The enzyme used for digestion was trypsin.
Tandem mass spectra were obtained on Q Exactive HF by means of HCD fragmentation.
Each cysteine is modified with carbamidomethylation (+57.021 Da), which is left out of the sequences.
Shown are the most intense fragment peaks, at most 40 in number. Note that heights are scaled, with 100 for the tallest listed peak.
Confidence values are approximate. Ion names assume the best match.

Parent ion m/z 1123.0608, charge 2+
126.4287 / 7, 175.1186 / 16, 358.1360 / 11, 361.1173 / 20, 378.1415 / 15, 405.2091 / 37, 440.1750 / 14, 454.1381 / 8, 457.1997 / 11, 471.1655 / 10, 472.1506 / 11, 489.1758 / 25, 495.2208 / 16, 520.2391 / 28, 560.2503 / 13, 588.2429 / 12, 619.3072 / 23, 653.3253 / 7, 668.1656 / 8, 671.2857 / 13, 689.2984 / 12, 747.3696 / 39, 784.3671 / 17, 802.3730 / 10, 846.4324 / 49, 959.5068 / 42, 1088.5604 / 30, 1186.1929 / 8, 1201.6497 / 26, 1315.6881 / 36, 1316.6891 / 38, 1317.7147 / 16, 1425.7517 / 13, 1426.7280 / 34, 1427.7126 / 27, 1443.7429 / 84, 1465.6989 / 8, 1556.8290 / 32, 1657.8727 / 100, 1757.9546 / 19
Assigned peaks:
175.1186: y1
405.2091: y3
520.2391: y4
619.3072: y5
747.3696: y6
846.4324: y7
959.5068: y8
1088.5604: y9
1201.6497: y10
1315.6881: y11
1443.7429: y12
1556.8290: y13
1657.8727: y14
361.1173: b4
489.1758: b5
588.2429: b6
689.2984: b7
802.3730: b8
1425.7517: y12-H2O
1426.7280: y12-NH3
471.1655: b5-H2O
472.1506: b5-NH3
671.2857: b7-H2O
784.3671: b8-H2O
560.2503: a6
358.1360: internal-GGDQ
1316.6891: y11 M+1
Ranked matches:
1) MGGDQVTIQNLEIVQVDTER [high]
Mods: none | Elemental formula: C93H157N27O35S | Monoisotopic mass: 2244.1056 Da | Share of listed intensity explained: 82% | Bonds covered: 15 of 19 | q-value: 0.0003 | Observed mass: 2244.107 Da